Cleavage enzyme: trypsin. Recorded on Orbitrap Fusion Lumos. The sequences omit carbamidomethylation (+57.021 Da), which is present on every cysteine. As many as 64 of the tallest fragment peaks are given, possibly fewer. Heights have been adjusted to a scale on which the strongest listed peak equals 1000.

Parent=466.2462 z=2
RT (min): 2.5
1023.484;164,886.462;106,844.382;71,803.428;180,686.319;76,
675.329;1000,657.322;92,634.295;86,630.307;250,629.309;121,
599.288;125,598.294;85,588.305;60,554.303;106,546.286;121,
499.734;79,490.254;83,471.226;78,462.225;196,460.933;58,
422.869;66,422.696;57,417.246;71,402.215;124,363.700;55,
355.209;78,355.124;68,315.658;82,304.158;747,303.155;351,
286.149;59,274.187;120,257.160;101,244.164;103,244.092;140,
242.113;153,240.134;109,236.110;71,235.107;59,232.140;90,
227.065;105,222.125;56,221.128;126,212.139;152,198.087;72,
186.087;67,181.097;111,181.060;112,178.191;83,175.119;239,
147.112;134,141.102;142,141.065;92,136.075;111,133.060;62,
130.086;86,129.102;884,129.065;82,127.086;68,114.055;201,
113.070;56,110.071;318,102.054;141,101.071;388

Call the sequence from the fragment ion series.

The neutral mass is 930.478 Da for the 2+ precursor at m/z 466.2462.

y ladder as read from the C-terminus, with water plus a proton (19.018) as the base:
y1 175.119: +156.101 = R
y2 304.158: +129.039 = E
y3 417.246: +113.088 = L/I
y4 546.286: +129.040 = E
y5 675.329: +129.043 = E
y6 803.428: +128.099 = K
Difference between MH+ and the last y ion: 128.06 = Q

The spectrum is assigned to QKEELER, calculated mass 930.477 Da. Note that the steps do not separate L from I.

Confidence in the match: 0.90
Other contenders: QKEIEER, 0.10
Interpreted peaks for the leading candidate: y1+ at 175.12, y2+ at 304.16, y3+ at 417.25, y4+ at 546.29, y5+ at 675.33, y6+ at 803.43, y6++ at 402.22, b2+ at 257.16, y2-H2O+ at 286.15, y5-H2O+ at 657.32, b2-NH3+ at 240.13, a1+ at 101.07, imm. E at 102.05